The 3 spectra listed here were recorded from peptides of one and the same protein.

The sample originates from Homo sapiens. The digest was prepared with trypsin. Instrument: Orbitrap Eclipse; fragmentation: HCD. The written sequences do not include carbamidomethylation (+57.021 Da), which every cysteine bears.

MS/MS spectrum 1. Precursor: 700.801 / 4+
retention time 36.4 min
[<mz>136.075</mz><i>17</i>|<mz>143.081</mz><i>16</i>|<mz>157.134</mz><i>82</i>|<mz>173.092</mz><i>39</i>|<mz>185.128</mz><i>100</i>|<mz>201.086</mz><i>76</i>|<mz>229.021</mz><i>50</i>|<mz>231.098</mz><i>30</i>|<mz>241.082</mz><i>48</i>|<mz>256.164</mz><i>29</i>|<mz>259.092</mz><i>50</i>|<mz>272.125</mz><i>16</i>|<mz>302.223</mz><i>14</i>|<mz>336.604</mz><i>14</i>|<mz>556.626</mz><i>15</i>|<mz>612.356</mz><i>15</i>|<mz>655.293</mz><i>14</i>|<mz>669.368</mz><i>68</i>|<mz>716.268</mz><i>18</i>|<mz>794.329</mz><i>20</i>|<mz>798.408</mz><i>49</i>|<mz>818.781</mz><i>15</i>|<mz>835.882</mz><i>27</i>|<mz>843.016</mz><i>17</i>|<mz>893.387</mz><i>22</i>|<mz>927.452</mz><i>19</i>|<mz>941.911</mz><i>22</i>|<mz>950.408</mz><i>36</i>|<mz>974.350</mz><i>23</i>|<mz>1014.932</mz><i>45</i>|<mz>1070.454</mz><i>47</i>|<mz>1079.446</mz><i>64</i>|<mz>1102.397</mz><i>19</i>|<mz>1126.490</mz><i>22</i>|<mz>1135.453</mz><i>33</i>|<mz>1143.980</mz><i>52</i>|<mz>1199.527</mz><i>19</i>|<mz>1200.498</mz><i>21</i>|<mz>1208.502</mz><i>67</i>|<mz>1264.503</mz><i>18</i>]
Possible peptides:
- IAAEEEEENDGHYQEEEEGGAHSLK 0.99
Identified fragments: immonium Y (136.075), int AA (143.081), a2 (157.134), int AE-CO (173.092), b2 (185.128), int AE (201.086), int EE-CO (231.098), int EE-H2O (241.082), b3 (256.164), int EE (259.092), int AAE (272.125), y6 (612.356), y7 (669.368), y8 (798.408), y15++ (835.882), y16++ (893.387), y9 (927.452), y17-NH3++ (941.911), y17++ (950.408), y18++ (1014.932), y19-H2O++ (1070.454), y19++ (1079.446), y20-NH3++ (1135.453), y20++ (1143.980), y21++ (1208.502), y22-NH3++ (1264.503)

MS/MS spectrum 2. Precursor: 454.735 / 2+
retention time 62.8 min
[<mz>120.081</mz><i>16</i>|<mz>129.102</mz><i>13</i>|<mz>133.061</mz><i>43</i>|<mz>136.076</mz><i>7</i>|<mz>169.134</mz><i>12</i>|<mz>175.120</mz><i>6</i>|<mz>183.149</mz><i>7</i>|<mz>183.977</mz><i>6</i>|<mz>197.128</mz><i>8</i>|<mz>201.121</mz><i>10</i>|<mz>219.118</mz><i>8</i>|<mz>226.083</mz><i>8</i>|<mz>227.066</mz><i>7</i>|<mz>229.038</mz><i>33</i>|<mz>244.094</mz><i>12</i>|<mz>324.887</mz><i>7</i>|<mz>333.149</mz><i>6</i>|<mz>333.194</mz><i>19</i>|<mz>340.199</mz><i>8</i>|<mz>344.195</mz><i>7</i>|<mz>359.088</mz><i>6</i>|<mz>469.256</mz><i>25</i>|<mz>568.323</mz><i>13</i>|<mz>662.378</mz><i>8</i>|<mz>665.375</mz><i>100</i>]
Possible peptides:
- DQPVFFR 0.98
Identified fragments: immonium F (120.081), int PV-CO (169.134), y1 (175.120), int PV (197.128), b2-H2O (226.083), b2-NH3 (227.066), b2 (244.094), y5++ (333.194), int PVF (344.195), y3 (469.256), y4 (568.323), y5 (665.375)

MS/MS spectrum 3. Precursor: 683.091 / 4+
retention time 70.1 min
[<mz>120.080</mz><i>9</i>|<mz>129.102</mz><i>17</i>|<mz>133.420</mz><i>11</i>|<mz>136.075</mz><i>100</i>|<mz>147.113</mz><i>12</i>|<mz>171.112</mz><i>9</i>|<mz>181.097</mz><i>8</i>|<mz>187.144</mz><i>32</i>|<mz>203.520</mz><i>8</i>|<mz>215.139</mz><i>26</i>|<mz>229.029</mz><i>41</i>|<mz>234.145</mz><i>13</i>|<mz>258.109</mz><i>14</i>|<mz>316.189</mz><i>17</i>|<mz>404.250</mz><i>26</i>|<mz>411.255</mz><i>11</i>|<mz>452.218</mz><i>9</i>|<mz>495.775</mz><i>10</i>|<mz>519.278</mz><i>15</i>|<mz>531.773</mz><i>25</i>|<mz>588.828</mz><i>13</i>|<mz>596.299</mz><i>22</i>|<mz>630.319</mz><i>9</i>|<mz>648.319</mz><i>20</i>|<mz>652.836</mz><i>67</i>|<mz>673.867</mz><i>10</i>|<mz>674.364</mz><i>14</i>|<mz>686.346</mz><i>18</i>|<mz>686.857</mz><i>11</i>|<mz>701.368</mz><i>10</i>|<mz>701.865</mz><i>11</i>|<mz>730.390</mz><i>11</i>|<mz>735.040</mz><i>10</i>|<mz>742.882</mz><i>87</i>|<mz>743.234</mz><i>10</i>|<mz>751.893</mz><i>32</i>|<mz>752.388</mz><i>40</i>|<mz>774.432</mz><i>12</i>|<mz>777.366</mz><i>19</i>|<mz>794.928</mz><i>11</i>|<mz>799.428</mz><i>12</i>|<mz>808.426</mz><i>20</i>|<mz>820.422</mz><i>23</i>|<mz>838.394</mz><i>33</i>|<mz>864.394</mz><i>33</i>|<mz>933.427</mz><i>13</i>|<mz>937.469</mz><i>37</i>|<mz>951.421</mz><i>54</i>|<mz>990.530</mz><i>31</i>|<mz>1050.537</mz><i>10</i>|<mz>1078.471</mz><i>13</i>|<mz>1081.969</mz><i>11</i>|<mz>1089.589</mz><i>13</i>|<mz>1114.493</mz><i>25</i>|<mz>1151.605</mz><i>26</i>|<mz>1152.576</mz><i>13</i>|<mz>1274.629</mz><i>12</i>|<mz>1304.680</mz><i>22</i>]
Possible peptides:
- LPSSTRPHWLEPTIYSSEEDGLSK 0.99
Identified fragments: y1-H2O (129.102), immonium Y (136.075), y1 (147.113), int GL (171.112), y2 (234.145), y4 (404.250), y5 (519.278), b9++ (531.773), y6-H2O (630.319), y6 (648.319), b11++ (652.836), b12++ (701.368), b12++ isotope (701.865), b13-H2O++ (742.882), b13++ (751.893), b13++ isotope (752.388), y7 (777.366), b14-H2O++ (799.428), b14++ (808.426), y8 (864.394), y9-H2O (933.427), y9 (951.421), y10 (1114.493), b11 (1304.680)
Likely co-fragmented peptide: TLTIVDTGIGM[+15.9949]TK, 2+, precursor 683.37. Ions: b2 (215.139), b3 (316.189), y4 (452.218), y8 (838.394), y9 (937.469), y11 (1151.605)

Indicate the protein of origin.
Autophagy-related protein 2 homolog B (ATG2B, Q96BY7).